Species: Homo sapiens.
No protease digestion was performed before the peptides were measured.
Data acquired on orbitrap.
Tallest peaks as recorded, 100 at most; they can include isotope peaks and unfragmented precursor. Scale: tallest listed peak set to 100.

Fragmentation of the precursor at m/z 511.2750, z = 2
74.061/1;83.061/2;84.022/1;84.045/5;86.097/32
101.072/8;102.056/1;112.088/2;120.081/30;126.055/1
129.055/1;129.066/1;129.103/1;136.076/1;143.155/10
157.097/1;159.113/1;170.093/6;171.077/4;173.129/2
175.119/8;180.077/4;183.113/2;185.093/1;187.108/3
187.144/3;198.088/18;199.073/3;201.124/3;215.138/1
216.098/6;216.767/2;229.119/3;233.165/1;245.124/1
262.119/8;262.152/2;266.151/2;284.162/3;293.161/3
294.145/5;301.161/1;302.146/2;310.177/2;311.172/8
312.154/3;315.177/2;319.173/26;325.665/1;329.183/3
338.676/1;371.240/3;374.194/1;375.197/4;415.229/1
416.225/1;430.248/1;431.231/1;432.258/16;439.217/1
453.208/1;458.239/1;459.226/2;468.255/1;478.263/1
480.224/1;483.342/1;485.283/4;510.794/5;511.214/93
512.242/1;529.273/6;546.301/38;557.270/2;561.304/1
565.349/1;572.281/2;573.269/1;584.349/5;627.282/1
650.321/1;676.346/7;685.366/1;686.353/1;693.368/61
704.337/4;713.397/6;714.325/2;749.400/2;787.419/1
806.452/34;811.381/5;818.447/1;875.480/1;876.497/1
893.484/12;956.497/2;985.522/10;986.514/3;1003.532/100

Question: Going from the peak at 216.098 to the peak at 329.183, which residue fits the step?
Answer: The step is 113.085; leucine or isoleucine (L/I) has residue mass 113.084 and matches it.

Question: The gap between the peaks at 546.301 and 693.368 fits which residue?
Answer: The match is phenylalanine (F): gap 147.067, residue mass 147.068.

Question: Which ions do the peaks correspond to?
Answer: imm. Q-NH3 (84.045), imm. L/I (86.097), a(1) (101.072), imm. R-NH3 (112.088), imm. F (120.081), SI-CO internal (173.129), y(1) (175.119), SI-H2O internal (183.113), b(2)-H2O (198.088), b(2)-NH3 (199.073), SI internal (201.124), b(2) (216.098), y(2)-NH3 (245.124), FN internal (262.119), y(2) (262.152), y(3)-H2O (301.161), y(3)-NH3 (302.146), b(3)-H2O (311.172), b(3)-NH3 (312.154), y(3) (319.173), b(3) (329.183), y(6)-NH3²⁺ (338.676), y(4)-NH3 (415.229), y(4) (432.258), b(4)-H2O (458.239), b(4)-NH3 (459.226), y(5)-NH3 (529.273), y(5) (546.301), b(5)-H2O (572.281), b(5)-NH3 (573.269), y(6)-NH3 (676.346), b(6)-H2O (685.366), b(6)-NH3 (686.353), y(6) (693.368), y(7) (806.452), y(8)-H2O (875.480), y(8) (893.484)

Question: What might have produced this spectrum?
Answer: QSIFNIGSR
P(correct): 0.99

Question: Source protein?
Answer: Matrin-3 (MATR3, P43243), residues 84 to 92.

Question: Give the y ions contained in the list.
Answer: y1, y2, y3, y4, y5, y6, y7 and y8.